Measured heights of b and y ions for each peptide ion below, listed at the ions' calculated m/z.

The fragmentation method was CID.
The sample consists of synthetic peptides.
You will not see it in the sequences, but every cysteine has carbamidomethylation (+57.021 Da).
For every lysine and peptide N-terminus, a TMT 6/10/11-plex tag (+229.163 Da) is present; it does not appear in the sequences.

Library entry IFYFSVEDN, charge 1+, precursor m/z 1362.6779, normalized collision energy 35
490.3227 9 b(2)+
653.3860 17 b(3)+
800.4544 25 b(4)+
887.4865 26 b(5)+
986.5549 27 b(6)+
1020.4309 3 y(8)+
1115.5974 42 b(7)+
1230.6244 100 b(8)+

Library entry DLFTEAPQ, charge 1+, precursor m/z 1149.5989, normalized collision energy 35
345.1971 18 b(1)+
458.2812 39 b(2)+
605.3496 81 b(3)+
706.3973 69 b(4)+
805.4091 1 y(7)+
835.4399 100 b(5)+
906.4770 94 b(6)+
1003.5298 27 b(7)+

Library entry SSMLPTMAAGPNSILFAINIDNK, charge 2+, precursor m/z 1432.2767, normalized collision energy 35
404.2343 6 b(2)+
490.3187 51 y(2)+
535.2748 50 b(3)+
605.3456 24 y(3)+
648.3588 100 b(4)+
718.4297 20 y(4)+
738.9348 2 y(11)++
745.4116 6 b(5)+
832.4726 76 y(5)+
844.4827 6 y(13)++
846.4592 26 b(6)+
872.9934 3 y(14)++
908.5120 2 y(15)++
944.0305 2 y(16)++
945.5566 43 y(6)+
977.4998 39 b(7)+
1009.5507 4 y(17)++
1016.5938 51 y(7)+
1048.5369 61 b(8)+
1060.0746 4 y(18)++
1108.6010 21 y(19)++
1119.5740 60 b(9)+
1163.6622 46 y(8)+
1165.1429 45 y(20)++
1176.5955 32 b(10)+
1230.6632 4 y(21)++
1273.6482 7 b(11)+
1276.7462 51 y(9)+
1387.6912 18 b(12)+
1389.8303 45 y(10)+
1474.7231 8 b(13)+
1476.8623 22 y(11)+
1587.8073 15 b(14)+
1590.9053 10 y(12)+
1687.9580 17 y(13)+
1700.8912 14 b(15)+
1744.9795 38 y(14)+
1816.0166 16 y(15)+
1847.9597 6 b(16)+
1887.0537 21 y(16)+
1918.9968 8 b(17)+